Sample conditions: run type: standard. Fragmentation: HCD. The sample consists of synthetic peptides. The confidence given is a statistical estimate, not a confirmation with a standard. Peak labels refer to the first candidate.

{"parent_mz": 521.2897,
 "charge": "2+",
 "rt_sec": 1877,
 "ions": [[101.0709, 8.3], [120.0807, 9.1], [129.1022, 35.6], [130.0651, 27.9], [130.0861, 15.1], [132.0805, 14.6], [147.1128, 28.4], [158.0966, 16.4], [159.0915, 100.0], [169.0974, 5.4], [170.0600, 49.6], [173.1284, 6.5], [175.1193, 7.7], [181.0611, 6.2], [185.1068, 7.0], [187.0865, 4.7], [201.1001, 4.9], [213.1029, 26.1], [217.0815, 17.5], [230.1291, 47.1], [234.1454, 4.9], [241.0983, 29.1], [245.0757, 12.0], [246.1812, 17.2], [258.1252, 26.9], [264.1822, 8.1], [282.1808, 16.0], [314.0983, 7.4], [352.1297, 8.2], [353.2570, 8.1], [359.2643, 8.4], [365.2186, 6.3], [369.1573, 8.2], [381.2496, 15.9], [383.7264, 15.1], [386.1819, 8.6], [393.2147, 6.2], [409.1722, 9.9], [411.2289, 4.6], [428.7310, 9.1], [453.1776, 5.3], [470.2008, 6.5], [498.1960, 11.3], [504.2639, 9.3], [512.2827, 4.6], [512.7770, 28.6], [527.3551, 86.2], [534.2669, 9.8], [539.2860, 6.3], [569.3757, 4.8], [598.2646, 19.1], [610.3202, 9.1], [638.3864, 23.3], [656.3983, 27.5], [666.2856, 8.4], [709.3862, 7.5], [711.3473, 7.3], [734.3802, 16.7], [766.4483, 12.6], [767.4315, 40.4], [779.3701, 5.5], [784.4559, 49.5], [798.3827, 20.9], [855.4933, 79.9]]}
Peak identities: 147.1128 y1 | 246.1812 y2 | 359.2643 y3 | 527.3551 y5 | 264.1822 y5 2+ | 656.3983 y6 | 784.4559 y7 | 855.4933 y8 | 258.1252 b2 | 386.1819 b3 | 129.1022 y1-H2O | 130.0861 y1-NH3 | 638.3864 y6-H2O | 766.4483 y7-H2O | 767.4315 y7-NH3 | 383.7264 y7-H2O 2+ | 369.1573 b3-NH3 | 498.1960 b4-NH3 | 666.2856 b6-NH3 | 779.3701 b7-NH3 | 230.1291 a2 | 512.2827 prec-H2O 2+ | 512.7770 prec-NH3 2+ | 169.0974 int(PA) | 282.1808 int(PAL) | 381.2496 int(PALV) | 101.0709 imm Q | 159.0915 imm W
Best match: WAQEPALVK (confidence 99%)
Modified residues: none; Molecular formula: C49H76N12O13; Calculated monoisotopic mass: 1040.5655 Da; Intensity explained: 63%